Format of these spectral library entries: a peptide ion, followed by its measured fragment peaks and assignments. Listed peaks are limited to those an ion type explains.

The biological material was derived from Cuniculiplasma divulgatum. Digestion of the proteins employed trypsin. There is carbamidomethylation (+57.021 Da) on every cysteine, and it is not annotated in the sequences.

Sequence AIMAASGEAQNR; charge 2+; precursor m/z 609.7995
157.130 6 a_2
185.125 5 b_2
316.166 6 b_3
387.204 4 b_4
458.241 4 b_5
488.254 5 y_4
601.290 3 precursor-NH3++
674.321 11 y_6
832.394 18 y_8
903.432 27 y_9
1034.475 17 y_10
1218.590 100 precursor
P(correct): 99%